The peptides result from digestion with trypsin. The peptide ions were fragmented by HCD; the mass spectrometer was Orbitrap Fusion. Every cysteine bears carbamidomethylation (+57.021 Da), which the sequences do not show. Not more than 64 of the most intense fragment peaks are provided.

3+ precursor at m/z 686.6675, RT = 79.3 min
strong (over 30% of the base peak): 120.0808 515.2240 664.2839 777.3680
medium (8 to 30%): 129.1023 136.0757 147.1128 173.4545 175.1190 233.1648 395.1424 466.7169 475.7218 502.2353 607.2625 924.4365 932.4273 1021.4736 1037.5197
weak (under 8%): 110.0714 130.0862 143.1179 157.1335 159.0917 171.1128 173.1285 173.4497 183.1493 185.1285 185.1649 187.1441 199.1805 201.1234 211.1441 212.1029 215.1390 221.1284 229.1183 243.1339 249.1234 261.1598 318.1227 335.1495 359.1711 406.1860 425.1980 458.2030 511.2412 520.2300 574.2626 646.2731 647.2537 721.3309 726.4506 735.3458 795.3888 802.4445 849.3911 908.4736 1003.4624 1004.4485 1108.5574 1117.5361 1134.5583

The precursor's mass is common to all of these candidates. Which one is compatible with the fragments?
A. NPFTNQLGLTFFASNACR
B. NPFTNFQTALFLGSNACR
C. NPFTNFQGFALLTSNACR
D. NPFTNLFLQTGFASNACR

Choose B, NPFTNFQTALFLGSNACR. Matching the b and y ions to the spectrum gives 8 for A, 17 for B, 10 for C and 8 for D.

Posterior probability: 0.99
Marked peaks:
175.1190: y1
335.1495: y2
406.1860: y3
520.2300: y4
607.2625: y5
664.2839: y6
777.3680: y7
924.4365: y8
1037.5197: y9
1108.5574: y10
212.1029: b2
359.1711: b3
574.2626: b5
721.3309: b6
849.3911: b7
1021.4736: b9
1134.5583: b10
318.1227: y2-NH3
646.2731: y6-H2O
647.2537: y6-NH3
932.4273: b8-H2O
1003.4624: b9-H2O
1004.4485: b9-NH3
1117.5361: b10-NH3
143.1179: int. LG-CO
157.1335: int. AL-CO
171.1128: int. LG
185.1285: int. AL
221.1284: int. FT-CO
233.1648: int. LF-CO
249.1234: int. FT
261.1598: int. LF
735.3458: int. PFTNFQ
120.0808: Imm-F